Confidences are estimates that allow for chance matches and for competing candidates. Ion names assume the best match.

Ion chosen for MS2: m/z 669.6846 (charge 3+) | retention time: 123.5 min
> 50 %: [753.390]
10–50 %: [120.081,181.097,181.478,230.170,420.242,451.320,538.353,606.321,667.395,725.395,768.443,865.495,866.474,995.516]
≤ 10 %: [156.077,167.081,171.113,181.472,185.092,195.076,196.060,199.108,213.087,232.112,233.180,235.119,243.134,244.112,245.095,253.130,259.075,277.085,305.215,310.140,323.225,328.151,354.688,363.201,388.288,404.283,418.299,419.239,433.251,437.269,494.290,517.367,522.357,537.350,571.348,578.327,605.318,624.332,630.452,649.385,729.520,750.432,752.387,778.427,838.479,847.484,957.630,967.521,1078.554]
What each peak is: 451.320: y1+ | 538.353: y2+ | 667.395: y3+ | 768.443: y4+ | 865.495: y5+ | 433.251: y5++ | 420.242: b1+ | 606.321: b2+ | 753.390: b3+ | 866.474: b4+ | 995.516: b5+ | 649.385: y3-H2O+ | 750.432: y4-H2O+ | 847.484: y5-H2O+ | 1078.554: b6-CH4SO+ | 578.327: a2+ | 725.395: a3+ | 838.479: a4+ | 967.521: a5+ | 171.113: internal PT-CO | 181.097: internal PT-H2O | 199.108: internal PT | 243.134: internal IE | 245.095: internal M(ox)P | 259.075: internal EM(ox)-H2O | 277.085: internal EM(ox) | 310.140: internal PTE-H2O | 328.151: internal PTE | 120.081: F immonium | 305.215: intact tag
Call: (tmtpro)-DWFIEM(ox)PTESK(tmtpro) [0.99]
Modified residues: a TMTpro tag on the N-terminus, oxidation on M6 and a TMTpro tag on K11; Intensity explained: 79%; Bond coverage: 10 of 10; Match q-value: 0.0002; Protein's organism: Mus musculus; Measured neutral mass: 2006.032 Da

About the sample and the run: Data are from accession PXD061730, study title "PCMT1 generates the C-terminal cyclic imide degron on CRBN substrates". The study's record names Homo sapiens and Mus musculus. The sample: run type: fraction series; material: hippocampus; tmt channels: wild type and Crbn knockout mice (4 each); fraction: 10. The sample was digested using trypsin. Spectra from Orbitrap Eclipse, fragmentation method HCD.